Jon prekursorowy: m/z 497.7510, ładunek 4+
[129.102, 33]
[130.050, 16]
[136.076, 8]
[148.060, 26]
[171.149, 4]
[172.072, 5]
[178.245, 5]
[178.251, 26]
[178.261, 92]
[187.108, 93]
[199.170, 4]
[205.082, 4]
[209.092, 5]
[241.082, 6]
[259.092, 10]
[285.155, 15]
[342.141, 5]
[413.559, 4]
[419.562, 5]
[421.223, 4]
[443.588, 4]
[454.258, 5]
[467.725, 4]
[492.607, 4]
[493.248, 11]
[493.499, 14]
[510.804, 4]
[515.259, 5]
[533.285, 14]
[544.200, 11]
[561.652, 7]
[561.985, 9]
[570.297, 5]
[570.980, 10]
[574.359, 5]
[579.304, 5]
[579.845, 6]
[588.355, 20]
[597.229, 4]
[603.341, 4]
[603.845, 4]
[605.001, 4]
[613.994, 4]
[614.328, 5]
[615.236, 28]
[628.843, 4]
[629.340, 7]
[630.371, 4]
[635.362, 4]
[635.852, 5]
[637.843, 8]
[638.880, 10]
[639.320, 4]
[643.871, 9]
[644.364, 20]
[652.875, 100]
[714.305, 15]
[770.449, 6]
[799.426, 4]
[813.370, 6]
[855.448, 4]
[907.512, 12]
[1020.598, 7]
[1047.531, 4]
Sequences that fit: {"EKRDNYQIKVVASDHGE": 0.98}
Modified residues: none; Monoisotopic mass: 1986.9759 Da; Intensity explained: 22%; Cleavages seen: 8 of 16; Taxon: Homo sapiens; Stretches of unproven order: E1-Q7, I8-K9, S13-D14
Fragment annotation: 615.236: y6 | 148.060: y1 | 130.050: y1-H2O | 714.305: y7 | 493.499: prec-NH3++++ | 493.248: prec-H2O++++ | 544.200: y5 | 136.076: imm(Y) | 637.843: b10++ | 813.370: y8 | 579.304: b9-H2O++ | 342.141: y3 | 515.259: b8-H2O++ | 597.229: y6-H2O | 205.082: y2 | 467.725: b7++ | 628.843: b10-H2O++

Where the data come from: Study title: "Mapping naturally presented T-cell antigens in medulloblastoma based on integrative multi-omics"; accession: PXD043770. Material from Homo sapiens was analysed. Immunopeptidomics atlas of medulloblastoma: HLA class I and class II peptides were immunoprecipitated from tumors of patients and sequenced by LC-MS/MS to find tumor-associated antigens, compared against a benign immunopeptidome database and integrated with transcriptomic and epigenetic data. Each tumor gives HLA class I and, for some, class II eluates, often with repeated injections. The sample: material: brain tumor tissue; clinical group: medulloblastoma; extract: HLA class II immunoprecipitation (Tü39 and L243). Measurement was carried out with no protease digestion. MS/MS on Orbitrap Fusion Lumos, fragmentation by HCD.